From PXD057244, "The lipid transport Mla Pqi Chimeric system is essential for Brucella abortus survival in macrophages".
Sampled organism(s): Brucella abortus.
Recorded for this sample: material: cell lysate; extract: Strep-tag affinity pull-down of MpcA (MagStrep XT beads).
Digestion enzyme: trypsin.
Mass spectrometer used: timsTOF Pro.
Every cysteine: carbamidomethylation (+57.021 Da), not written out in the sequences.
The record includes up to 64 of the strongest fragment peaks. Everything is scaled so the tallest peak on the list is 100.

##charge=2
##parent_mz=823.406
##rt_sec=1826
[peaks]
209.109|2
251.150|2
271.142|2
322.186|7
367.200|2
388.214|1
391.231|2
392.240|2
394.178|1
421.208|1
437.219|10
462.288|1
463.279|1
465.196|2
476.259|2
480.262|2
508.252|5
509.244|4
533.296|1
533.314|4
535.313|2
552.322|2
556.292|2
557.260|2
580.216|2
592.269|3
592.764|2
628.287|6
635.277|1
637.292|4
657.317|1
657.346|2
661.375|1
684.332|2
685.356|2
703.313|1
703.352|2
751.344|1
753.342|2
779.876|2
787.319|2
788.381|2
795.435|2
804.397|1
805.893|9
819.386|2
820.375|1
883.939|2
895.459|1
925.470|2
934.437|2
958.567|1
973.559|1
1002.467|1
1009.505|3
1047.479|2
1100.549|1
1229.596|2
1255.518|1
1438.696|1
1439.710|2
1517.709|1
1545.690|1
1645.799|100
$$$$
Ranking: {"AHLDAENAYQAALMK": "almost certain, 99%"}
PTMs: none
Elemental formula: C71H112N20O23S
Calculated mass: 1644.7930 Da
Intensity explained: 61%
Bond coverage: 9 of 14
Peaks accounted for: 1645.799 [precursor] | 437.219 [b4] | 322.186 [b3] | 628.287 [b12++] | 508.252 [b5] | 533.314 [y5] | 637.292 [b6] | 1009.505 [y9] | 391.231 [y3] | 557.260 [b10++] | 592.764 [b11++] | 661.375 [y6] | 895.459 [y8] | 751.344 [b7]